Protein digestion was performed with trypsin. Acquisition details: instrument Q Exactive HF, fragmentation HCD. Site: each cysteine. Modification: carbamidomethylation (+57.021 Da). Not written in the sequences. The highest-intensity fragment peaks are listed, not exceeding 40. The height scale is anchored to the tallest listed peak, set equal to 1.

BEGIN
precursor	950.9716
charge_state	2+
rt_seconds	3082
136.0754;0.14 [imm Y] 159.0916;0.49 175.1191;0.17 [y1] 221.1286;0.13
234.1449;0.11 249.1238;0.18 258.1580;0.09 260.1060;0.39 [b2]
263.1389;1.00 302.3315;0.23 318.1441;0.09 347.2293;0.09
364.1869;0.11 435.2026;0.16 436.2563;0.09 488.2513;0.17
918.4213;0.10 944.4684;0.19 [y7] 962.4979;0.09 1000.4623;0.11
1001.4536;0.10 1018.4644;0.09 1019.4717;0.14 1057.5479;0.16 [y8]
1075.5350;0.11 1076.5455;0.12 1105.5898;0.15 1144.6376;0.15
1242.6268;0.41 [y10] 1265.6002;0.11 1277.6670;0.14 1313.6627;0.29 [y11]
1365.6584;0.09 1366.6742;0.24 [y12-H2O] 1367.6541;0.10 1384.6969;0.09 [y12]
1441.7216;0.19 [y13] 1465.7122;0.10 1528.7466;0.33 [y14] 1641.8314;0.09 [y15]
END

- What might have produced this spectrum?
  VCISGAAGQICYSVLFR (prob. 99%)

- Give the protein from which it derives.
  malate dehydrogenase (QR46_4018, A0A132NPN8), residues 8 to 24.

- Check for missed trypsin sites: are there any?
  Count: 0.

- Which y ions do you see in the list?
  y1, y7, y8, y10, y11, y12, y13, y14 and y15.